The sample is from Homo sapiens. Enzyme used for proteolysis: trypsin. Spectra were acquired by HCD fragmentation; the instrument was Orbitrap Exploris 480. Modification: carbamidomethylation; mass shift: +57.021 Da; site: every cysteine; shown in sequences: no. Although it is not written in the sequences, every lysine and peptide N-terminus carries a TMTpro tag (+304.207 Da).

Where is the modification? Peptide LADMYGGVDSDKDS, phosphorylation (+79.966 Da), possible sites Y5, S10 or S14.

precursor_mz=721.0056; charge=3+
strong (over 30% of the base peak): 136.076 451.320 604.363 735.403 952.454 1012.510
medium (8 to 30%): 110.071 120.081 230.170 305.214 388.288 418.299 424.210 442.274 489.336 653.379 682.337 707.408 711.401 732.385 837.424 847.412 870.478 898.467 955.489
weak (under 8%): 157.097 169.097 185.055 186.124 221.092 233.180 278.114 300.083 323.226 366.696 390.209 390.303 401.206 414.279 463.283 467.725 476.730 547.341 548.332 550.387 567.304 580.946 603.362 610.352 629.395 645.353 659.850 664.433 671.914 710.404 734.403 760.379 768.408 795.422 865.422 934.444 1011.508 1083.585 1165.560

The residue carrying it is S10: LADMYGGVDS(+79.97)DKDS. S10 fits y3 at 653.379 and y4 at 768.408; the alternative, S14, fails to. On the basis of b5 at 898.467, b6 at 955.489 and b7 at 1012.510, the site that fits is S10, not Y5.

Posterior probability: 99%
What each peak is:
Imm-Y	136.076
internal GV	157.097
internal YG	221.092
internal YGG	278.114
cleaved tag	305.214
a1	390.303
b1	418.299
y6-98^2+	476.730
b2	489.336
internal DK	548.332
b3	604.363
y3	653.379
a4	707.408
b4	735.403
y4	768.408
y5-98	837.424
a5	870.478
b5	898.467
y6-98	952.454
b6	955.489
b7	1012.510
y9-98	1165.560